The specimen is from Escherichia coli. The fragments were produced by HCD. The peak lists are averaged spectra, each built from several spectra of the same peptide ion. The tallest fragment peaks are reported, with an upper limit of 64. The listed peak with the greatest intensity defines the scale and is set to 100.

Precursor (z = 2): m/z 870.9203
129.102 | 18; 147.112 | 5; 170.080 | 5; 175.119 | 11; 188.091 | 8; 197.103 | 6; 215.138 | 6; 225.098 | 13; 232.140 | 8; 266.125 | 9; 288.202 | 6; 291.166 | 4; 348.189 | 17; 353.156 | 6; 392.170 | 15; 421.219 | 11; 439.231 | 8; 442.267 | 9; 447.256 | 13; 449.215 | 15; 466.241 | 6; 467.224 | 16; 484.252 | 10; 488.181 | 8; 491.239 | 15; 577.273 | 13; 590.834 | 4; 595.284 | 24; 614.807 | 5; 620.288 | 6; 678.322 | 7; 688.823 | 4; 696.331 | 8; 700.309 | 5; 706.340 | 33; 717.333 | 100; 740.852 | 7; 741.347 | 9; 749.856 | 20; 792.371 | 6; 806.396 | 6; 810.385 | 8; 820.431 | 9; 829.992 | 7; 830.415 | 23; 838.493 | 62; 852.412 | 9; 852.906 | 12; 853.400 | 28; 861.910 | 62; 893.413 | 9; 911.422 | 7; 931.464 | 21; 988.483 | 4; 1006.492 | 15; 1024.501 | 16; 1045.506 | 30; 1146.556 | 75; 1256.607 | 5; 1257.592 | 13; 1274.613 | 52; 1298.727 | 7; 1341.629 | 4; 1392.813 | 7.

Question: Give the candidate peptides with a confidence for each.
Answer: ELSHQTNTLPEVC[+57.0215]GR
Probability correct: 99%

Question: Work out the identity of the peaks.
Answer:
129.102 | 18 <none>; 147.112 | 5 <none>; 170.080 | 5 <none>; 175.119 | 11 <y1>; 188.091 | 8 <none>; 197.103 | 6 <int. SH-CO>; 215.138 | 6 <a2>; 225.098 | 13 <int. SH>; 232.140 | 8 <y2>; 266.125 | 9 <int. HQ>; 288.202 | 6 <none>; 291.166 | 4 <none>; 348.189 | 17 <none>; 353.156 | 6 <int. SHQ>; 392.170 | 15 <y3>; 421.219 | 11 <none>; 439.231 | 8 <a4>; 442.267 | 9 <none>; 447.256 | 13 <none>; 449.215 | 15 <b4-H2O>; 466.241 | 6 <y8 2+>; 467.224 | 16 <b4>; 484.252 | 10 <none>; 488.181 | 8 <none>; 491.239 | 15 <y4>; 577.273 | 13 <b5-H2O>; 590.834 | 4 <none>; 595.284 | 24 <b5>; 614.807 | 5 <none>; 620.288 | 6 <none>; 678.322 | 7 <b6-H2O>; 688.823 | 4 <none>; 696.331 | 8 <b6>; 700.309 | 5 <y6-NH3>; 706.340 | 33 <y12 2+>; 717.333 | 100 <y6>; 740.852 | 7 <y13-H2O 2+>; 741.347 | 9 <y13-NH3 2+>; 749.856 | 20 <y13 2+>; 792.371 | 6 <none>; 806.396 | 6 <y14 2+>; 810.385 | 8 <none>; 820.431 | 9 <none>; 829.992 | 7 <none>; 830.415 | 23 <y7>; 838.493 | 62 <none>; 852.412 | 9 <none>; 852.906 | 12 <none>; 853.400 | 28 <none>; 861.910 | 62 <p-H2O 2+>; 893.413 | 9 <b8-H2O>; 911.422 | 7 <b8>; 931.464 | 21 <y8>; 988.483 | 4 <none>; 1006.492 | 15 <b9-H2O>; 1024.501 | 16 <b9>; 1045.506 | 30 <y9>; 1146.556 | 75 <y10>; 1256.607 | 5 <y11-H2O>; 1257.592 | 13 <y11-NH3>; 1274.613 | 52 <y11>; 1298.727 | 7 <none>; 1341.629 | 4 <none>; 1392.813 | 7 <none>.